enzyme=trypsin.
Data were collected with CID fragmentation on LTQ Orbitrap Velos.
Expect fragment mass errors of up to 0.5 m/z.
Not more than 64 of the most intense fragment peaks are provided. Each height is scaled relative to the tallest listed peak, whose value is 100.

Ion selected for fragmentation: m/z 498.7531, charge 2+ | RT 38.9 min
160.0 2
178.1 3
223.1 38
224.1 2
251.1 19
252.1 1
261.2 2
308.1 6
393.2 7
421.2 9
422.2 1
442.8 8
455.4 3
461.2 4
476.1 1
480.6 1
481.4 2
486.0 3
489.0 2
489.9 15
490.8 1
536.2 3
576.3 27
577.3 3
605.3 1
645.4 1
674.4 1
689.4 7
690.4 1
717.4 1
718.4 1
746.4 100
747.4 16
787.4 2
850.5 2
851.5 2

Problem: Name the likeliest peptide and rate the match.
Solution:
1. SYGIDSLNK (confidence 99%)

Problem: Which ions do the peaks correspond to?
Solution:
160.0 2 none
178.1 3 none
223.1 38 a_2
224.1 2 none
251.1 19 b_2
252.1 1 none
261.2 2 y_2
308.1 6 b_3
393.2 7 a_4
421.2 9 b_4
422.2 1 b_4 13C
442.8 8 none
455.4 3 y_8²⁺
461.2 4 y_4
476.1 1 none
480.6 1 none
481.4 2 none
486.0 3 none
489.0 2 none
489.9 15 precursor-H2O²⁺
490.8 1 none
536.2 3 b_5
576.3 27 y_5
577.3 3 y_5 13C
605.3 1 none
645.4 1 none
674.4 1 none
689.4 7 y_6
690.4 1 y_6 13C
717.4 1 none
718.4 1 none
746.4 100 y_7
747.4 16 y_7 13C
787.4 2 none
850.5 2 none
851.5 2 none

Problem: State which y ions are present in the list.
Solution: y2, y4, y5, y6, y7 and y8.